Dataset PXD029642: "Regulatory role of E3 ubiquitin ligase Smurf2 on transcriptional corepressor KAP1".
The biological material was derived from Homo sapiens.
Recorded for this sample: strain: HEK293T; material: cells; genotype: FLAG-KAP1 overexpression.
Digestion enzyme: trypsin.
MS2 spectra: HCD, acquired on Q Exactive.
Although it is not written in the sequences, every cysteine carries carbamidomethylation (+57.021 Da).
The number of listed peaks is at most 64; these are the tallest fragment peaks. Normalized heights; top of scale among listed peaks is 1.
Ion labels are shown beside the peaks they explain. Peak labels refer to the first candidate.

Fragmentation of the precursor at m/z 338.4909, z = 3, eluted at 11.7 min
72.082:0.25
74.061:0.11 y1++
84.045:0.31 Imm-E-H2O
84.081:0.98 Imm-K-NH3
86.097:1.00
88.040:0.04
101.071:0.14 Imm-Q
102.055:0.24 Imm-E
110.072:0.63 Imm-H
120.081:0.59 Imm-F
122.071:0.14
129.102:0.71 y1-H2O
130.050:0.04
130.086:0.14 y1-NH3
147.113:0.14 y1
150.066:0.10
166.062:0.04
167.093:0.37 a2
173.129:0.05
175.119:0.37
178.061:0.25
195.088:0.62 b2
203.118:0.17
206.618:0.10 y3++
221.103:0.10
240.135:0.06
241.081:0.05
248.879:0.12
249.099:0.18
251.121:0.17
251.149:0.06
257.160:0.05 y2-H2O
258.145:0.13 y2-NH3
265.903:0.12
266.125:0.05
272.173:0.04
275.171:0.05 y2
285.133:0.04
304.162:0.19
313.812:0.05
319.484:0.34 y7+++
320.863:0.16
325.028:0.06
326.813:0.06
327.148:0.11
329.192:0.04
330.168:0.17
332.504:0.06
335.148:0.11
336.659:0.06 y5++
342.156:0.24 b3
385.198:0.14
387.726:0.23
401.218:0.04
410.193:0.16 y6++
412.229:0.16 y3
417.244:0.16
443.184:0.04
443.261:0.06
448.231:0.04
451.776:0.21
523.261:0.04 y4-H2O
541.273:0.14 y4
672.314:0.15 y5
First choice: GHFMEHQK (99%)
Chemical formula: C44H64N14O12S | Theoretical neutral mass: 1012.4549 Da | Mass error: -4.0 ppm | Intensity explained: 55% | Backbone bonds with an ion: 7 of 7 | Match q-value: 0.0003 | Organism: Homo sapiens | Measured neutral mass: 1012.451 Da | Order not fixed by the main ion series: none